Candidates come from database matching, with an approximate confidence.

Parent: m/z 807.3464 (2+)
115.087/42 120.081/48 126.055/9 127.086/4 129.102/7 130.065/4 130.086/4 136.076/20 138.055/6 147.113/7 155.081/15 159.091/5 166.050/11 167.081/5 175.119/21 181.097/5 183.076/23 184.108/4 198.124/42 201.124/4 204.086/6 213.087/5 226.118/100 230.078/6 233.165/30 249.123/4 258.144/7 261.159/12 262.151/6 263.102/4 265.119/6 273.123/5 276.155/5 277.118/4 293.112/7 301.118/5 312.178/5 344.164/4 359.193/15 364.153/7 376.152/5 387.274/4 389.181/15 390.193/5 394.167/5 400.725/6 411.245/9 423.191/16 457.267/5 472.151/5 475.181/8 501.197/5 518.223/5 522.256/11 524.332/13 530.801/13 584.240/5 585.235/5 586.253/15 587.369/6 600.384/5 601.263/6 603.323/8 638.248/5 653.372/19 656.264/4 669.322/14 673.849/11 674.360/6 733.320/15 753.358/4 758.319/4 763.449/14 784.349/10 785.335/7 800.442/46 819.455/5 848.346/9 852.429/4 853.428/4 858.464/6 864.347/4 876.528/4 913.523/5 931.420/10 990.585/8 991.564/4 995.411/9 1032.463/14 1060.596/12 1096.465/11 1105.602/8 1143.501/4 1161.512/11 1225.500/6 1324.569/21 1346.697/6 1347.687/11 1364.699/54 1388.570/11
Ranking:
* [+26.0157]-AQYETFDFYM[+15.9949]EK, 85%
Precursor mass error: +1.7 ppm
Cleavages seen: 10 of 11
Residues whose order the peaks leave open: A1-Q2
What each peak is: imm(F) 120.081, y1-18 129.102, y1-17 130.086, imm(Y) 136.076, y1 147.113, a2 198.124, b2 226.118, y2-18 258.144, y2 276.155, y3-64 359.193, internal TFD 364.153, b3 389.181, y3 423.191, b4-17 501.197, b4 518.223, y4-64 522.256, y4 586.253, b5-18 601.263, y5-64 669.322, y5 733.320, y6-64 784.349, y6 848.346, b7-17 864.347, y7-64 931.420, y7 995.411, y8-64 1032.463, y8 1096.465, y9-64 1161.512, y9 1225.500, y10-64 1324.569, y10 1388.570

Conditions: The sample analysed here came from Drosophila melanogaster. Sample conditions: material: larval hemolymph; genotype: fat body Mgat2-V5-TurboID (Golgi-targeted); treatment: wing disc ablation. Cleaved with trypsin. MS instrument: Q Exactive | fragmentation: HCD.